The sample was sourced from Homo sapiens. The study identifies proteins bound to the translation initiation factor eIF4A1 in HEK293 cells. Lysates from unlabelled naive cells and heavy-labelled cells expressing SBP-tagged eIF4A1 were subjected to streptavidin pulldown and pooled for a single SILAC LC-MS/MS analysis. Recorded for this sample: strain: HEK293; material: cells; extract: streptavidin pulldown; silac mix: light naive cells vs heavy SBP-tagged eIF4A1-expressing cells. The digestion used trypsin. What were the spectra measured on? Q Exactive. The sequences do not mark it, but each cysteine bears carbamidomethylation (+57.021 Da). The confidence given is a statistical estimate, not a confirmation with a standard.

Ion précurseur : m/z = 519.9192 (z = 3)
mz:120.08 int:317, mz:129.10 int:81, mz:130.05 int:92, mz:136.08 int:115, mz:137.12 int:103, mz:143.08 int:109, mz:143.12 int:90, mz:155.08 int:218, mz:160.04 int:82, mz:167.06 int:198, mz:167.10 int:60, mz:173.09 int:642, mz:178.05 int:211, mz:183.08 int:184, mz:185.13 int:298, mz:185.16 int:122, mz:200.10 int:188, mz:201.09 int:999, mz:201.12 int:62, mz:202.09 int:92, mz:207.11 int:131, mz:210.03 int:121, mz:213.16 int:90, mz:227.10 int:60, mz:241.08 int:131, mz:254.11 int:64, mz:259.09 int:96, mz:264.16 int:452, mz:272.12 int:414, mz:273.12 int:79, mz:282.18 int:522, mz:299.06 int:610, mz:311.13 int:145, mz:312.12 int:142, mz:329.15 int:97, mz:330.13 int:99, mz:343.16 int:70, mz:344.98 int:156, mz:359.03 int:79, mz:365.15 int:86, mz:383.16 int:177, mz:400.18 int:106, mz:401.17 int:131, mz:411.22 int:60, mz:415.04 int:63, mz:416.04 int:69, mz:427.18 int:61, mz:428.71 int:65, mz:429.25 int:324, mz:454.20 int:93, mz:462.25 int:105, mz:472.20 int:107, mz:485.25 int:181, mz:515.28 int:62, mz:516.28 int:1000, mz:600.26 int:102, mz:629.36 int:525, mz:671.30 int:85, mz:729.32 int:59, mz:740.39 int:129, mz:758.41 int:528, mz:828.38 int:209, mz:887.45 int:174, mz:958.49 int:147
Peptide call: AEAEAQAEELSFPR[+10.0083] (0.99)
Mods: a heavy SILAC label on R14
Chemical formula: C60[13C]6H102N14[15N]4O25
Mass error: +0.7 ppm
Intensity explained: 64%
Bonds covered: 12 of 13
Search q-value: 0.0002
Source protein: Pyruvate carboxylase, mitochondrial (PC, P11498)
Species: Homo sapiens
Measured neutral mass: 1556.736 Da
Order not fixed by the main ion series: A1-E2
Assigned peaks:
mz:120.08 int:317 imm. F, mz:129.10 int:81 unassigned, mz:130.05 int:92 unassigned, mz:136.08 int:115 unassigned, mz:137.12 int:103 unassigned, mz:143.08 int:109 unassigned, mz:143.12 int:90 unassigned, mz:155.08 int:218 unassigned, mz:160.04 int:82 unassigned, mz:167.06 int:198 unassigned, mz:167.10 int:60 unassigned, mz:173.09 int:642 a2, mz:178.05 int:211 unassigned, mz:183.08 int:184 b2-H2O, mz:185.13 int:298 y1, mz:185.16 int:122 unassigned, mz:200.10 int:188 AQ internal, mz:201.09 int:999 b2, mz:201.12 int:62 LS internal, mz:202.09 int:92 unassigned, mz:207.11 int:131 unassigned, mz:210.03 int:121 unassigned, mz:213.16 int:90 unassigned, mz:227.10 int:60 unassigned, mz:241.08 int:131 EE-H2O internal, mz:254.11 int:64 b3-H2O, mz:259.09 int:96 EE internal, mz:264.16 int:452 unassigned, mz:272.12 int:414 b3, mz:273.12 int:79 unassigned, mz:282.18 int:522 y2, mz:299.06 int:610 unassigned, mz:311.13 int:145 EAQ-H2O internal, mz:312.12 int:142 EAE-H2O internal, mz:329.15 int:97 EAQ internal, mz:330.13 int:99 EAE internal, mz:343.16 int:70 unassigned, mz:344.98 int:156 unassigned, mz:359.03 int:79 unassigned, mz:365.15 int:86 unassigned, mz:383.16 int:177 b4-H2O, mz:400.18 int:106 AEAQ internal, mz:401.17 int:131 b4, mz:411.22 int:60 unassigned, mz:415.04 int:63 unassigned, mz:416.04 int:69 unassigned, mz:427.18 int:61 unassigned, mz:428.71 int:65 unassigned, mz:429.25 int:324 y3, mz:454.20 int:93 b5-H2O, mz:462.25 int:105 unassigned, mz:472.20 int:107 b5, mz:485.25 int:181 unassigned, mz:515.28 int:62 unassigned, mz:516.28 int:1000 y4, mz:600.26 int:102 b6, mz:629.36 int:525 y5, mz:671.30 int:85 b7, mz:729.32 int:59 unassigned, mz:740.39 int:129 y6-H2O, mz:758.41 int:528 y6, mz:828.38 int:209 unassigned, mz:887.45 int:174 y7, mz:958.49 int:147 y8